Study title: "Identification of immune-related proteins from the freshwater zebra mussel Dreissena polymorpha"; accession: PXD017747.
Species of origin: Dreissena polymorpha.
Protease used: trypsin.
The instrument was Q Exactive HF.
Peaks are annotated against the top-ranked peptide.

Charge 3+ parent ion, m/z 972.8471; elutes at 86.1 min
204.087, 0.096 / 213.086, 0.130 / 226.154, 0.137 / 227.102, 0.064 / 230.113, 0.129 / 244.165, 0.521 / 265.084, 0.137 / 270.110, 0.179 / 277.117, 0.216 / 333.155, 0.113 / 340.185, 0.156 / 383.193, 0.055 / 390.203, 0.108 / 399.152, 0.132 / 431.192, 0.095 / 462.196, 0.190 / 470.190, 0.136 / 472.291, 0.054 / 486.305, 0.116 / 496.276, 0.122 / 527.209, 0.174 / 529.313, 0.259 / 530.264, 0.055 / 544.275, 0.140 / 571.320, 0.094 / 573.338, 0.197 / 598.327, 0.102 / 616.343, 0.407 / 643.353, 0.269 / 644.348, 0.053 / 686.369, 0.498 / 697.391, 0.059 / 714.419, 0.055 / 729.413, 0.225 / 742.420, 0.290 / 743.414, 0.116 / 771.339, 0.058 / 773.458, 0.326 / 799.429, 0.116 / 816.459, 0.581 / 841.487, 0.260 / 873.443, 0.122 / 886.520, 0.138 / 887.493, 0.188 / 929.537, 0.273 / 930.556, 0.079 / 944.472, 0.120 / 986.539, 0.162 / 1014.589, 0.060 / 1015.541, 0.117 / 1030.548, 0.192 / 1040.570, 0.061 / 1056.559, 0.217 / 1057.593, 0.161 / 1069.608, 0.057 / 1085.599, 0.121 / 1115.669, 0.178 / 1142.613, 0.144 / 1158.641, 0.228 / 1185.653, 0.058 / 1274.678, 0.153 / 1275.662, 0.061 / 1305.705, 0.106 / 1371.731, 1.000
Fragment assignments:
y2-H2O 226.154
y2 244.165
int GPD 270.110
int PEL 340.185
int LGPD 383.193
int GPDE 399.152
int FGPE 431.192
int PDEQ 470.190
y4 472.291
y5 529.313
y11-NH3++ 571.320
y6-H2O 598.327
y6 616.343
y12-H2O++ 644.348
a7 714.419
y7 729.413
b7 742.420
y8-NH3 799.429
y8 816.459
b8 841.487
y9 929.537
y10-NH3 1040.570
y10 1057.593
b10 1085.599
b11 1142.613
y11 1158.641
y12 1305.705
Best match: VVFGPELVMLGPDEQFTQLSISGGK[Carbamyl]PK (0.90)
Chemical formula: C132H210N32O40S
Calculated monoisotopic mass: 2915.5103 Da
Backbone bonds with an ion: 14 of 26
Neutral mass: 2915.519 Da
Stretches of unproven order: V1-L7, M9-L10, P12-Q15, G24-K25, P26-K27